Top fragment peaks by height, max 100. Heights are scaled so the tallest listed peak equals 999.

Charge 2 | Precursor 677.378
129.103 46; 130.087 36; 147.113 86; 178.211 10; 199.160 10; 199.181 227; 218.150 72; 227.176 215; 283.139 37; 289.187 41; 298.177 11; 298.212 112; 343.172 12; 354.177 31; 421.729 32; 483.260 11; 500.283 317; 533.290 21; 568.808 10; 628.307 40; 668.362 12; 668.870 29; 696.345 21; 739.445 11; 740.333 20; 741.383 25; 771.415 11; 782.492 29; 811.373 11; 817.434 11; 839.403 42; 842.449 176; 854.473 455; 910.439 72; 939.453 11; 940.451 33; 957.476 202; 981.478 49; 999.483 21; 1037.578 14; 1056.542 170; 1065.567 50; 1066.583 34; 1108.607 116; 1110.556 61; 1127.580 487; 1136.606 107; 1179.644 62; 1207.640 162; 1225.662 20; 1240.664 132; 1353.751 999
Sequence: LLAVDARDPNAAK, probability 0.99
Elemental formula: C58H100N18O19; Calculated monoisotopic mass: 1352.7412 Da; Explained intensity: 91%; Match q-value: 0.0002; Protein: Inorganic pyrophosphatase (LOC113500459, A0A7E5W8Q6); Protein positions: 205-217; Neutral mass: 1352.741 Da; Residues the ladder does not order: P9-N10
Fragment assignments: 129.103 (y1-H2O), 130.087 (y1-NH3), 147.113 (y1), 199.181 (a2), 218.150 (y2), 227.176 (b2), 283.139 (internal PNA), 289.187 (y3), 298.212 (b3), 343.172 (internal DAR), 354.177 (internal PNAA), 421.729 (y8^2), 483.260 (y5-NH3), 500.283 (y5), 533.290 (b10^2), 568.808 (b11^2), 668.870 (precursor-NH3^2), 739.445 (b7), 771.415 (y7), 842.449 (y8), 854.473 (b8), 940.451 (y9-NH3), 957.476 (y9), 1037.578 (a10), 1056.542 (y10), 1065.567 (b10), 1108.607 (a11), 1110.556 (y11-NH3), 1127.580 (y11), 1136.606 (b11), 1179.644 (a12), 1207.640 (b12), 1240.664 (y12), 1353.751 (precursor)

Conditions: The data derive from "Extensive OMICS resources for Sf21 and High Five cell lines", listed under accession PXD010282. The study's record names Spodoptera frugiperda and Trichoplusia ni. Sample conditions: strain: High Five; material: cells; extract: tryptic peptides, high pH reversed-phase prefractionated; method: MaxQuant Andromeda peak list, HCD FTMS. The peptides come from proteins digested with trypsin. Note that fragments of known charge are reported as if singly charged.